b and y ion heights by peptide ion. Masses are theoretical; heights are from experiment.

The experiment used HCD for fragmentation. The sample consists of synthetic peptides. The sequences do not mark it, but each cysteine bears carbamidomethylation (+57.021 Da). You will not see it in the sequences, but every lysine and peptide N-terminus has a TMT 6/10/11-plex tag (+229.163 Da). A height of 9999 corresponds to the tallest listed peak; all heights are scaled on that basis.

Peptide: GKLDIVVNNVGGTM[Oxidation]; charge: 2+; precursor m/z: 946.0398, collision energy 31
166.053;3300 y1,
267.101;2800 y2,
324.122;1100 y3,
381.144;2600 y4,
480.212;1300 y5,
592.394;3300 b7++,
594.255;400 y6,
644.450;400 b2,
649.416;3899 b8++,
706.437;9999 b9++,
708.298;300 y7,
755.971;5297 b10++,
757.534;400 b3,
784.482;2300 b11++,
807.367;100 y8,
812.993;1600 b12++,
863.517;1400 b13++,
872.561;2199 b4,
985.645;1100 b5,
1084.713;1500 b6,
1183.781;1100 b7,
1297.824;400 b8,
1411.867;400 b9,
1510.936;200 b10

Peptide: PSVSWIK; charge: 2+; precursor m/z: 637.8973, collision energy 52
327.223;500 b1,
376.276;6498 y1,
414.255;9999 b2,
489.360;2900 y2,
513.323;4199 b3,
600.355;4799 b4,
675.439;600 y3,
762.471;800 y4,
786.435;500 b5

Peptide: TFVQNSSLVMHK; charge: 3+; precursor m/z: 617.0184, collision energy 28
257.171;5532 y2++,
322.691;2553 y3++,
372.225;2127 y4++,
376.276;6596 y1,
428.767;851 y5++,
472.283;638 y6++,
513.335;9999 y2,
577.355;1277 b3,
644.375;6381 y3,
705.413;2127 b4,
737.390;1277 b11++,
743.444;2766 y4,
819.456;638 b5,
856.528;638 y5,
943.560;851 y6,
993.520;1915 b7,
1030.592;425 y7,
1106.604;2553 b8,
1205.673;1701 b9,
1336.713;1064 b10

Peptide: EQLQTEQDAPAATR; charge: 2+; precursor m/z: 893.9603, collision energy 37
175.119;1700 y1,
276.167;300 y2,
347.204;300 y3,
359.213;3000 b1,
418.241;200 y4,
487.271;3601 b2,
515.294;1700 y5,
586.331;9999 y6,
600.355;1899 b3,
701.358;400 y7,
728.414;2300 b4,
958.504;1300 b6,
1059.506;1000 y10,
1086.563;400 b7,
1187.565;700 y11,
1201.590;2600 b8,
1272.627;900 b9,
1300.649;700 y12,
1428.708;600 y13,
1440.717;100 b11